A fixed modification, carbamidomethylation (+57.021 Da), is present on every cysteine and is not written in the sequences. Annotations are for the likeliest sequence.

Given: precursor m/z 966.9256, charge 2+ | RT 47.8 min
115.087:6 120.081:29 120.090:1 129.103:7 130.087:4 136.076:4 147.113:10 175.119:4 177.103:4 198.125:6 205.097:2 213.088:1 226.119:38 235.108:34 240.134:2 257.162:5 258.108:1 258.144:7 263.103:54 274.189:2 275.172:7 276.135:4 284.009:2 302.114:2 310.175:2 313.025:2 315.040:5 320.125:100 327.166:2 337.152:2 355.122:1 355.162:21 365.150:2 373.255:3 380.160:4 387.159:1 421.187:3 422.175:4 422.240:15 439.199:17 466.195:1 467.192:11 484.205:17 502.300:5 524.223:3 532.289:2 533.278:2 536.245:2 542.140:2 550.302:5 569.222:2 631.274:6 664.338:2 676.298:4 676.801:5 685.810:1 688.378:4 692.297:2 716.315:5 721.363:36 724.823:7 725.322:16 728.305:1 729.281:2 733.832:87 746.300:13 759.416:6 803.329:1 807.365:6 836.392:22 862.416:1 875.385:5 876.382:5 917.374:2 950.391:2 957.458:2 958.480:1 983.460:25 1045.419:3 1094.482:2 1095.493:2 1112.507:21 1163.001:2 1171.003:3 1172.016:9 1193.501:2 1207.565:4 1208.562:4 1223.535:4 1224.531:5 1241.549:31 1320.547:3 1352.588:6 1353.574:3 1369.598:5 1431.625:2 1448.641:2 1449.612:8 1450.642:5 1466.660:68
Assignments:
- 120.08: imm(F)
- 129.10: y1-H2O
- 130.09: y1-NH3
- 147.11: y1
- 177.10: internal FG-CO
- 198.13: internal PQ-CO
- 205.10: internal FG
- 226.12: internal PQ
- 235.11: a2
- 257.16: y2-H2O
- 258.11: internal QE
- 258.14: y2-NH3
- 263.10: b2
- 275.17: y2
- 276.14: internal QF
- 302.11: b3-H2O
- 320.13: b3
- 337.15: internal PQE-H2O
- 355.16: internal PQE
- 422.24: y3
- 439.20: a4
- 467.19: b4
- 484.21: internal PQEE
- 532.29: y4-H2O
- 533.28: y4-NH3
- 550.30: y4
- 631.27: internal PQEEF
- 664.34: y5
- 676.30: y11-H2O^2
- 676.80: y11-H2O^2 isotope
- 721.36: y6
- 724.82: y12-H2O^2
- 725.32: y12-NH3^2
- 733.83: y12^2
- 746.30: internal PQEEFD
- 803.33: b7-H2O
- 807.37: y13^2
- 836.39: y7
- 950.39: b8
- 983.46: y8
- 1094.48: y9-H2O
- 1095.49: y9-H2O isotope
- 1112.51: y9
- 1223.54: y10-H2O
- 1224.53: y10-NH3
- 1241.55: y10
- 1352.59: y11-NH3
- 1369.60: y11
- 1448.64: y12-H2O
- 1466.66: y12
Top candidate: DFGFPQEEFDGNQFQK, 0.99
Modifications: none
Molecular formula: C88H117N21O29
Mass error: +2.1 ppm
Observed mass: 1931.837 Da
Residues whose order the peaks leave open: D1-F2

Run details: Origin (species): Homo sapiens. The peptide ions were fragmented by HCD.